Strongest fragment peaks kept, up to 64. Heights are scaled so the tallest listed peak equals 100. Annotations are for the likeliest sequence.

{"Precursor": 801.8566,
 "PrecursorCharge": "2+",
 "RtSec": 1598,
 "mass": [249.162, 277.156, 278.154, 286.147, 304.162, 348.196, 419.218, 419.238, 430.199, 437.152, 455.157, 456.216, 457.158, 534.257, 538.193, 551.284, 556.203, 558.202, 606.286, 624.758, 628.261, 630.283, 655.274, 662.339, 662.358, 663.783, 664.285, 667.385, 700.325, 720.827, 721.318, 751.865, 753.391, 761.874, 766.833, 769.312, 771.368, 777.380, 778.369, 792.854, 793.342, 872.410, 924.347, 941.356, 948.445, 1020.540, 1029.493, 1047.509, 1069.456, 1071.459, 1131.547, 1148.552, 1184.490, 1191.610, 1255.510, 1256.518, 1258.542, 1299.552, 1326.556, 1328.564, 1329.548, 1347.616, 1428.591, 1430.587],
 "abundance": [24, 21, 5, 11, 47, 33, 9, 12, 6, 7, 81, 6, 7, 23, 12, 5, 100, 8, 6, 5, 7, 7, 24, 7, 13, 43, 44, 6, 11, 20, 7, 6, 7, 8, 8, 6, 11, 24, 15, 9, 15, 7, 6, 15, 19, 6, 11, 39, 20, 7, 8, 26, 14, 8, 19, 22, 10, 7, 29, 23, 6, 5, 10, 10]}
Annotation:
556.20  y4
455.16  y3
304.16  y2
664.29  y12 2+ M+1
663.78  y12 2+
1047.51  b10
348.20  b3
1326.56  y12
1148.55  b11
249.16  a2
655.27  y5
777.38  b7
534.26  b5
1256.52  y11 M+1
277.16  b2
1069.46  y9
948.45  b9
1255.51  y11
793.34  precursor-NH3 2+
941.36  y8
1184.49  y10
662.36  b6
538.19  y4-H2O
286.15  y2-H2O
1029.49  b10-H2O
1428.59  b13
792.85  precursor-H2O 2+
1131.55  b11-NH3
628.26  y11 2+
437.15  y3-H2O
1299.55  b12
769.31  y6
924.35  y8-NH3
Ranking:
1) YLAADKDGNVTC[Trioxidation]ER - probable
Modified residues: trioxidation on C12
Monoisotopic mass: 1601.6992 Da
Mass error: -0.3 ppm
Matched intensity: 75%
Protein: Fascin (FSCN1, Q16658)
Protein positions: 69-82

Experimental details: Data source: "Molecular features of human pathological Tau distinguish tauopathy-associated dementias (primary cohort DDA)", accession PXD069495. Source organism: Homo sapiens. Sample conditions: material: cerebral cortex; clinical group: chronic traumatic encephalopathy; extract: sarkosyl-insoluble fraction. Digest: trypsin. What were the spectra measured on? timsTOF Pro.